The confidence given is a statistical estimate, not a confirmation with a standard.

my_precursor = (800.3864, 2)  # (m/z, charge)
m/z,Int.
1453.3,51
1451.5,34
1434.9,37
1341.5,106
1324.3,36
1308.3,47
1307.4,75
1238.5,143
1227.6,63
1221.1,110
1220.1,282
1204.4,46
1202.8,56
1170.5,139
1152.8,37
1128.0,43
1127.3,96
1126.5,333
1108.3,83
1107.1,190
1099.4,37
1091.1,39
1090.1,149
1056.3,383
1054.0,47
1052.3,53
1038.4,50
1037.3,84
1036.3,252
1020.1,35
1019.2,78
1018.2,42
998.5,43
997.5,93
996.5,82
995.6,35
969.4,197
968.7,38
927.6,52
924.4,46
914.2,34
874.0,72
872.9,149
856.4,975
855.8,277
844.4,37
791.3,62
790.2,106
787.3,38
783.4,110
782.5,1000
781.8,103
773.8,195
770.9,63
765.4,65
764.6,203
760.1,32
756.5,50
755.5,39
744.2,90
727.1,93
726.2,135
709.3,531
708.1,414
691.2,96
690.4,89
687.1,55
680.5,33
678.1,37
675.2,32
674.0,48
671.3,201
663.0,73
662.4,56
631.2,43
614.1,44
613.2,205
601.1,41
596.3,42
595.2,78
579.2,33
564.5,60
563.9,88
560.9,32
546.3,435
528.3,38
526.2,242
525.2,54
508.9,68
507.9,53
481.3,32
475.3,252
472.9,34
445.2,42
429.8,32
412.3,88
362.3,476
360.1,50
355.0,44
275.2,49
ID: EENGNSIFYALSQK
ID confidence: 0.99
Formula: C70H106N18O25
Mass error: +0.4 ppm
Cleavages seen: 10 of 13
Protein: Os05g0168800 protein (Os05g0168800, Q0DKF2)
Protein positions: 168-181
Protein's organism: Oryza sativa
Precursor neutral mass: 1598.758 Da
Stretches of unproven order: N5-S6, Q13-K14
Assigned peaks: 275.2 (y2) | 355.0 (b3-H2O) | 362.3 (y3) | 412.3 (b4-H2O) | 475.3 (y4) | 526.2 (b5-H2O) | 528.3 (y5-H2O) | 546.3 (y5) | 613.2 (b6-H2O) | 631.2 (b6) | 671.3 (y12 2+) | 709.3 (y6) | 726.2 (b7-H2O) | 744.2 (b7) | 856.4 (y7) | 969.4 (y8) | 1170.5 (y10) | 1227.6 (y11) | 1238.5 (b11)

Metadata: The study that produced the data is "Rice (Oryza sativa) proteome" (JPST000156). The sample was prepared from Oryza sativa. The sample: material: undifferentiated cultured cells; extract: tryptic digest; fraction: SCX fraction 2. The peptides come from proteins digested with trypsin. Data were collected on LTQ Orbitrap. Low-resolution MS/MS; allow 0.5 m/z on fragment masses.